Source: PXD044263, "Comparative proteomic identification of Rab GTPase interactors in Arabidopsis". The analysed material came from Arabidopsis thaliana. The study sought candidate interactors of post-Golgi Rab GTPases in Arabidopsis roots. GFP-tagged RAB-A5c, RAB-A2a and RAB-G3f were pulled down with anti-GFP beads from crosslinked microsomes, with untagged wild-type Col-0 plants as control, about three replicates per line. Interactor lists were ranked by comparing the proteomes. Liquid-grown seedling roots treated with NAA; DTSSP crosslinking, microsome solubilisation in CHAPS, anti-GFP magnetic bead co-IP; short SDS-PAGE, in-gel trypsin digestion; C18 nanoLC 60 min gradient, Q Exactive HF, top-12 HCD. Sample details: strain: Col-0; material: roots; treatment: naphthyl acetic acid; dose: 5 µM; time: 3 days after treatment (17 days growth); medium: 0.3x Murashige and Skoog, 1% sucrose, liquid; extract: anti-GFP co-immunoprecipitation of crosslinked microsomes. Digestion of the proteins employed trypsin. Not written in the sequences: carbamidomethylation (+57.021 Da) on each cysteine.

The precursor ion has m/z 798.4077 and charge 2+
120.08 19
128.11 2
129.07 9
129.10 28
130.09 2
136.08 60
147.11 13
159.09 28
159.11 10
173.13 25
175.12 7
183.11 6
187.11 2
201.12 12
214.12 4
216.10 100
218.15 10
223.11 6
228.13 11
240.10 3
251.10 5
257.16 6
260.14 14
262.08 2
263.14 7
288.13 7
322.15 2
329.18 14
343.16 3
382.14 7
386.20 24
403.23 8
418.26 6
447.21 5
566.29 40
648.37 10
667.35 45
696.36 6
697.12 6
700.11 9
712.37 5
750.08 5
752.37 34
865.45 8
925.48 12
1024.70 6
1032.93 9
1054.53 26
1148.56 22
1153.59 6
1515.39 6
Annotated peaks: 147.11 -> y1 | 218.15 -> y2 | 418.26 -> y4 | 712.37 -> y6 | 925.48 -> y8 | 1054.53 -> y9 | 1153.59 -> y10 | 216.10 -> b2 | 329.18 -> b3 | 129.10 -> y1-H2O | 130.09 -> y1-NH3 | 201.12 -> y2-NH3 | 648.37 -> y6-CH4SO | 343.16 -> int(NVE) | 382.14 -> int(FM[+15.9949]S) | 120.08 -> F immonium
Call: TNLNVENVFM[+15.9949]SIAK - 99%
Modifications: oxidation on M10; Elemental formula: C69H114N18O23S; Theoretical neutral mass: 1594.8025 Da; Precursor mass error: -1.0 ppm; Explained intensity: 38%; Bonds covered: 9 of 13; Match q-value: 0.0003; Source protein: Ras-related protein RABE1d (RABE1D, Q9LZD4); Protein's organism: Arabidopsis thaliana; Order not fixed by the main ion series: T1-N2, N7-V8, F9-M10, S11-I12